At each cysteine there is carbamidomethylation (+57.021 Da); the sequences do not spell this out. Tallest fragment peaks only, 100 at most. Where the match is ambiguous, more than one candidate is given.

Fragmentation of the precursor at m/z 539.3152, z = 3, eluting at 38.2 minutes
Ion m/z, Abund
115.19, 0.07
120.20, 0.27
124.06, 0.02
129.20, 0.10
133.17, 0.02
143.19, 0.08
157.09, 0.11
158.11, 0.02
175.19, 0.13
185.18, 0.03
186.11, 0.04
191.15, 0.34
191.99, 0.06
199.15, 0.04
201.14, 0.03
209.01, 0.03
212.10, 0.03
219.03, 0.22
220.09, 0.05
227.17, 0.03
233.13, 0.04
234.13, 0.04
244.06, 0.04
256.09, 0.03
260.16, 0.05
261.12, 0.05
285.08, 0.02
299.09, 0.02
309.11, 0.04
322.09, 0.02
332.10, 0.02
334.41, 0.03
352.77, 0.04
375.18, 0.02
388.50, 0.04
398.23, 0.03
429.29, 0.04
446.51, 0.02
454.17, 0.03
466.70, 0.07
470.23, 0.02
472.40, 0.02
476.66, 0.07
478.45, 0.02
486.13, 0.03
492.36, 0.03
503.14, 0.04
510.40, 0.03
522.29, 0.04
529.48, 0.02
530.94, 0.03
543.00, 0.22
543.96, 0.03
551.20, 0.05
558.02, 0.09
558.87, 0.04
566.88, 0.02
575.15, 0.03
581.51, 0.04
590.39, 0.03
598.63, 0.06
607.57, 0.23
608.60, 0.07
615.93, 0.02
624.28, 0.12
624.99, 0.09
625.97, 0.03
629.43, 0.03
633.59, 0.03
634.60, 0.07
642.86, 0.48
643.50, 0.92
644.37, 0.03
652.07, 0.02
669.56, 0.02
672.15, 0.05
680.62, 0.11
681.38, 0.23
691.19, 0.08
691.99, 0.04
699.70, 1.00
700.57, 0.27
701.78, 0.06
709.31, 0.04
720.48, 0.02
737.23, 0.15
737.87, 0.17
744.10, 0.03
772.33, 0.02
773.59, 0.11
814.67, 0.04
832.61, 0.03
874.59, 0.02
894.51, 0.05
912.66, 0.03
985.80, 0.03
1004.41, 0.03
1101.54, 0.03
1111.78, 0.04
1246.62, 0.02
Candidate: AFIAENRPTSLLKR
Confidence: high
Modifications: none; Monoisotopic mass: 1614.9206 Da; Bonds covered: 6 of 13; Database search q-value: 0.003; Neutral mass: 1614.924 Da; Residues the ladder does not order: A1-F2, N6-S10, L11-K13
Peak labels:
120.20  imm F
157.09  y1-H2O
175.19  y1
191.15  a2
201.14  b2-H2O
219.03  b2
332.10  b3
529.48  y4
543.00  y9(2+)
607.57  y10(2+)
642.86  y11(2+)
699.70  y12(2+)

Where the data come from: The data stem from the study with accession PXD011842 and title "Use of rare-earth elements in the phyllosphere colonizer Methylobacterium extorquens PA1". The biological source of the sample is Methylorubrum extorquens PA1. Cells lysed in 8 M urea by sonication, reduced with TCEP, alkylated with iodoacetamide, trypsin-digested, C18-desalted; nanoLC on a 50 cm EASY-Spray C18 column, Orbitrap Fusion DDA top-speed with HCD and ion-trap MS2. Experimental condition: strain: PA1; material: bacterial cells; setting: in planta (Arabidopsis thaliana phyllosphere). Proteins were cut into peptides with trypsin. MS instrument: Orbitrap Fusion | fragmentation: HCD. The fragment scans are low resolution (about ±0.5 m/z).